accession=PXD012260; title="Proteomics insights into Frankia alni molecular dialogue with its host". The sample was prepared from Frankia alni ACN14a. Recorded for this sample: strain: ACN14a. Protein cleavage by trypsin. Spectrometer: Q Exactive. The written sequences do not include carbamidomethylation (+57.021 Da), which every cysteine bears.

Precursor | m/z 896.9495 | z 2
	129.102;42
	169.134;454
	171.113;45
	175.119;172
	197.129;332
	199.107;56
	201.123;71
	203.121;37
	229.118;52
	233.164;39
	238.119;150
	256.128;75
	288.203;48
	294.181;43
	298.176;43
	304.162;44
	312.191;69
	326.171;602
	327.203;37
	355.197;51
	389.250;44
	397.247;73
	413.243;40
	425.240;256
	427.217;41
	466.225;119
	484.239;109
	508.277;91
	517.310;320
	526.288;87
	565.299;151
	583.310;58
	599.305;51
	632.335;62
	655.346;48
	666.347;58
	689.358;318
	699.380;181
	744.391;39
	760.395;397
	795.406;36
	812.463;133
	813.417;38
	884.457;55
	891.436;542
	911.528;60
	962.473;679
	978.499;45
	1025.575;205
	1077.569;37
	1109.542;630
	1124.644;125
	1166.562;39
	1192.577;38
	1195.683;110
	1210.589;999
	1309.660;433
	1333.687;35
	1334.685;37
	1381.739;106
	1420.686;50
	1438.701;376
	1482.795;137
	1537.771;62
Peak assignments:
175.119,y1
288.203,y2
389.250,y3
517.310,y4
632.335,y5
689.358,y6
760.395,y7
891.436,y8
962.473,y9
1109.542,y10
1210.589,y11
1309.660,y12
1438.701,y13
1537.771,y14
256.128,b3
355.197,b4
484.239,b5
583.310,b6
1192.577,y11-H2O
1420.686,y13-H2O
238.119,b3-H2O
466.225,b5-H2O
565.299,b6-H2O
666.347,b7-H2O
813.417,b8-H2O
884.457,b9-H2O
327.203,a4
169.134,int(PV-CO)
197.129,int(PV)
201.123,int(VT)
229.118,int(VE)
298.176,int(TPV)
326.171,int(PVE)
425.240,int(PVEV)
427.217,int(TPVE)
526.288,int(PVEVT)
Proposed peptide: GTPVEVTFAMAGDQTIR (0.99)
Chemical formula: C77H125N21O26S | Monoisotopic mass: 1791.8825 Da | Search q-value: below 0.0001 | From protein: Uncharacterized protein (FRAAL5893, Q0RDF1) | Location: 495-511 | Taxon: Frankia alni
Apparently also in the isolation window: TPITADAVNVLPVAEAGR (2+), giving b2 199.107, b3 312.191, b4 413.243, b6 599.305, y7 699.380, y8 812.463, y9 911.528, y10 1025.575, y11 1124.644, y12 1195.683, y14 1381.739, y15 1482.795